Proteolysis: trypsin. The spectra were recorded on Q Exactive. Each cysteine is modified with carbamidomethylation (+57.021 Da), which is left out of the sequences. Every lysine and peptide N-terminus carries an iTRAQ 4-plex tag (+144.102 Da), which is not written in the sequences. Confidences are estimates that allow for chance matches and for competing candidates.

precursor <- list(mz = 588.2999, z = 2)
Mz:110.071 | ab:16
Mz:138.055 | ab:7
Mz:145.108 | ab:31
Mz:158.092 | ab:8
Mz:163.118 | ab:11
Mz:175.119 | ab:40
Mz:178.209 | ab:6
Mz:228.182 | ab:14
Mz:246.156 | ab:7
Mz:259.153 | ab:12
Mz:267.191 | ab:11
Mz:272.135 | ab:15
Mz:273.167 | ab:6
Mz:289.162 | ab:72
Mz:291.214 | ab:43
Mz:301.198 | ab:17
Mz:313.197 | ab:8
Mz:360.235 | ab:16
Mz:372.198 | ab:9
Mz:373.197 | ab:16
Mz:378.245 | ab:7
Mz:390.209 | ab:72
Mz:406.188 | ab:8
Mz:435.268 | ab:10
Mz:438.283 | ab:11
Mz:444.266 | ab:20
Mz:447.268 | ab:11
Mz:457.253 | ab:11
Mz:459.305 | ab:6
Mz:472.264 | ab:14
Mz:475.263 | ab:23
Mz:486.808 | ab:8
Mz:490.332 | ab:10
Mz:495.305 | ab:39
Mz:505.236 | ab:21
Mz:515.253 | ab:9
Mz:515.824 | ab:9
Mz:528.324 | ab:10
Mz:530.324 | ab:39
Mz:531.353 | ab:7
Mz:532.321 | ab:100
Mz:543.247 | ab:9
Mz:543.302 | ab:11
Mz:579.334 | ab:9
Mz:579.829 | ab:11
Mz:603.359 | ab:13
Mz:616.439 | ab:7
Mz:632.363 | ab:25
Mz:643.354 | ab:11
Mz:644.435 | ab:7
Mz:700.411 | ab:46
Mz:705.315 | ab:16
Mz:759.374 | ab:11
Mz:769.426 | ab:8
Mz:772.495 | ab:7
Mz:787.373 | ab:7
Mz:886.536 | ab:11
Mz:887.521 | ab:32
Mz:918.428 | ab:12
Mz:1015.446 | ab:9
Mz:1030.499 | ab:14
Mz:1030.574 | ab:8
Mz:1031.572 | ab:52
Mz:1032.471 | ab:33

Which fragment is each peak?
[(145.108, "whole tag"), (158.092, "y1-NH3"), (175.119, "y1"), (259.153, "b1"), (372.198, "y3-H2O"), (373.197, "b2"), (390.209, "y3"), (444.266, "a3"), (472.264, "b3"), (543.302, "b4")]

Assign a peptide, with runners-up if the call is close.
NNVAENQSR (confidence 98%)

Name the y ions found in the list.
y1 and y3.

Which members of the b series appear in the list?
b1, b2, b3 and b4.